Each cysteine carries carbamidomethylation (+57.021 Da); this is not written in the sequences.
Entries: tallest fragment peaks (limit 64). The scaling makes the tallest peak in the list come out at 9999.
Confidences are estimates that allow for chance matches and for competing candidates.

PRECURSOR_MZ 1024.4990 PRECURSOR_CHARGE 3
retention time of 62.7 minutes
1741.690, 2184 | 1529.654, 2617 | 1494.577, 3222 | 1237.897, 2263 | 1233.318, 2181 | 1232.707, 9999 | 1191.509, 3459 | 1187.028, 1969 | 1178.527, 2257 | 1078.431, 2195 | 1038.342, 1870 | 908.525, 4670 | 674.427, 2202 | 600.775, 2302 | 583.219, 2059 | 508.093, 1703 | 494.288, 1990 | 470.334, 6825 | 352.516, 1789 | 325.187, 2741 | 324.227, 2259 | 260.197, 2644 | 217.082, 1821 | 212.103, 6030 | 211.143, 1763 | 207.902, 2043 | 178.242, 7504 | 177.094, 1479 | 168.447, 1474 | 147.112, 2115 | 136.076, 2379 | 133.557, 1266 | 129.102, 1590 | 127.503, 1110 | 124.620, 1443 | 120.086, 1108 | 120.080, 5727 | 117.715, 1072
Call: SEADYIHM(+15.99)DIMDGVFVPNISFGFPILK
Match confidence: probable
Close rivals: SEADYIH(+15.99)MDIMDGVFVPNISFGFPILK - outside chance
Localization is not certain.
Modifications: oxidation on M8
Theoretical neutral mass: 3070.4820 Da
Mass error: -2.2 ppm
Measured neutral mass: 3070.475 Da
Specificity: one end was not made by the enzyme
Order not shown by the fragments: S1-E2, A3-D9, M11-G13, V14-V16, P17-I19, S20-F21, G22-F23, P24-I25
Fragment annotation, taking the likeliest candidate: 147.112 = y1 +K, 260.197 = y2 +L, 470.334 = y4 +PI, 674.427 = y6 +GF, 908.525 = y8 +SF, 1232.707 = y11 +PNI, 217.082 = b2 +SE, 1078.431 = b9, 1191.509 = b10 +I, 1494.577 = b13 +MDG, 129.102 = y1-18, 1529.654 = b14-64, 211.143 = int(PI), 212.103 = int(PN), 324.227 = int(PIL), 325.187 = int(PNI), 120.080 = Imm-F, 136.076 = Imm-Y

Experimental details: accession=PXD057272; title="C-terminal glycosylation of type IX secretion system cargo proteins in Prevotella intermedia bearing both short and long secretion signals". Organism: Prevotella intermedia ATCC 25611 = DSM 20706. Recorded for this sample: strain: ATCC 25611; medium: brain-heart infusion and tryptic soy broth with hemin, vitamin K and cysteine; time: 24 h growth. Proteolytic enzyme: trypsin. The experiment used Orbitrap Fusion Lumos as its mass spectrometer.